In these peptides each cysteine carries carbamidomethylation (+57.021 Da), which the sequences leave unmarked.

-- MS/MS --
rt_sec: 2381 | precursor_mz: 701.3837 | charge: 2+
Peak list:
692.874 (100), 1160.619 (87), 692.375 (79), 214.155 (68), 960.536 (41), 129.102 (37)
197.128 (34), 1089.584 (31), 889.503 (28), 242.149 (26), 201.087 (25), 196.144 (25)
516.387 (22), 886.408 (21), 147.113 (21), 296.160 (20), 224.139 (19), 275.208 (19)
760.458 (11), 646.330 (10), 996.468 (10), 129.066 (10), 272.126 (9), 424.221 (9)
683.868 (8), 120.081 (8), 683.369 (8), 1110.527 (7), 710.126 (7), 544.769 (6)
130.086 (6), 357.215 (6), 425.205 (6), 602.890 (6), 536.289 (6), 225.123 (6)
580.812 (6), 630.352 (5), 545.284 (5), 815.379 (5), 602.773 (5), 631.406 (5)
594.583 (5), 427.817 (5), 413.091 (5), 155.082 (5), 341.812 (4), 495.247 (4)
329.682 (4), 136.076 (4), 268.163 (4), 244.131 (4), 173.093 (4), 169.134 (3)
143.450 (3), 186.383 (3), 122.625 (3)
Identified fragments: 129.102 is y1-H2O, 130.086 is y1-NH3, 147.113 is y1, 173.093 is AE-CO internal, 201.087 is AE internal, 214.155 is a2, 224.139 is b2-H2O, 225.123 is b2-NH3, 242.149 is b2, 244.131 is DK internal, 272.126 is AEA internal, 275.208 is y2, 296.160 is b3-NH3, 357.215 is DKI internal, 424.221 is b4-H2O, 425.205 is b4-NH3, 516.387 is y4, 536.289 is y9-H2O²⁺, 580.812 is y10²⁺, 692.375 is precursor-H2O²⁺, 692.874 is precursor-NH3²⁺, 760.458 is y6, 889.503 is y7, 960.536 is y8, 996.468 is b9-H2O, 1089.584 is y9, 1110.527 is b10-NH3, 1160.619 is y10
Matches:
- QIAEAEEDKIKK | secure, 99%
Molecular formula: C60H104N16O22; Explained intensity: 76%; Bonds covered: 8 of 11; Protein: Secretogranin-3 (SCG3, Q8WXD2); Position in protein: 45-56; Organism: Homo sapiens

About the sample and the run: Sample species: Homo sapiens. Fragmentation mode: HCD.